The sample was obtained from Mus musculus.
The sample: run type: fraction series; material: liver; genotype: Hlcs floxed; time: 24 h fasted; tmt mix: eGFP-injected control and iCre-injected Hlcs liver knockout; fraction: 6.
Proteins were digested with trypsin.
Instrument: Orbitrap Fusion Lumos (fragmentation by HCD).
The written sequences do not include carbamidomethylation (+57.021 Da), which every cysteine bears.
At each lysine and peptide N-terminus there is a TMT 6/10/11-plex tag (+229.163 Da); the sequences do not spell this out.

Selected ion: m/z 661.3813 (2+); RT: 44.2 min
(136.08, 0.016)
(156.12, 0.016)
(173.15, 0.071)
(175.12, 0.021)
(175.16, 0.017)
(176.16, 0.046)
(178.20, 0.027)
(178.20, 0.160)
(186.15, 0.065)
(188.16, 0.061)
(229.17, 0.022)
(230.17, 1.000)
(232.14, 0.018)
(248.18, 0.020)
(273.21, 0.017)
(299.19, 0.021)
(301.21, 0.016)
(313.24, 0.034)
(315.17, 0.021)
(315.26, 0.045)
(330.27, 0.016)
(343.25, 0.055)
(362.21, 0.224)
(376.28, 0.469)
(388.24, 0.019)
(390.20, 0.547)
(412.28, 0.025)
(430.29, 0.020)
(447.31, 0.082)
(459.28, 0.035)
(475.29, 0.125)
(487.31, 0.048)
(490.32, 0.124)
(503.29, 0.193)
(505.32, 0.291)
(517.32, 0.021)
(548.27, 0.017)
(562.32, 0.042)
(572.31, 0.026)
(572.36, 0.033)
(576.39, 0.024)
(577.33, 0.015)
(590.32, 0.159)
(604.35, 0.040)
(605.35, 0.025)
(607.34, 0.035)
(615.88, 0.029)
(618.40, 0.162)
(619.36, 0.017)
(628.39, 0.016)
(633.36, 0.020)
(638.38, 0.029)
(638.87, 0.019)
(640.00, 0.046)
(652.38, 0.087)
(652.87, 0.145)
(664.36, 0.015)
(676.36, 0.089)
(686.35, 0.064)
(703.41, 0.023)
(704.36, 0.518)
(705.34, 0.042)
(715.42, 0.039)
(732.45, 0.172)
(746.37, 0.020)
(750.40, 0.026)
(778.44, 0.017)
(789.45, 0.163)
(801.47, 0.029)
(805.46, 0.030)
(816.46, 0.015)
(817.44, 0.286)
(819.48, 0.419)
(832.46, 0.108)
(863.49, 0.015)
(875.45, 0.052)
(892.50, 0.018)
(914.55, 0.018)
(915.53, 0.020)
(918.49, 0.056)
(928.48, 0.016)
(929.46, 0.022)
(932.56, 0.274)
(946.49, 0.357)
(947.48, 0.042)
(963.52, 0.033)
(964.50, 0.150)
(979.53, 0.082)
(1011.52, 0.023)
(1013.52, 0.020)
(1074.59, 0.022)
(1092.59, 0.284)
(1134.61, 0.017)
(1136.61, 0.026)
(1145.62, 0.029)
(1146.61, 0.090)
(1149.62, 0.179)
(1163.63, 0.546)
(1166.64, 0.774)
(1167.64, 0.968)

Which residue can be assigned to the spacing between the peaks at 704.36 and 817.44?
Subtraction gives 113.08, which matches the residue mass of leucine or isoleucine (L/I) (113.08).

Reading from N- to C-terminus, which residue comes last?
K, lysine.

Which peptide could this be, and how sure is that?
CLSNIEK
Estimated probability: 99%

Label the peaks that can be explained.
whole tag 230.17 | LSN internal 315.17 | a1 362.21 | y1 376.28 | b1 390.20 | a2 475.29 | y2-H2O 487.31 | b2 503.29 | y2 505.32 | a3 562.32 | b3-H2O 572.31 | b3 590.32 | y3 618.40 | precursor-H2O 2+ 652.38 | precursor-NH3 2+ 652.87 | a4 676.36 | b4-H2O 686.35 | b4 704.36 | y4-NH3 715.42 | y4 732.45 | a5 789.45 | y5-H2O 801.47 | b5 817.44 | y5 819.48 | y6-H2O 914.55 | y6-NH3 915.53 | a6 918.49 | b6-H2O 928.48 | b6-NH3 929.46 | y6 932.56 | b6 946.49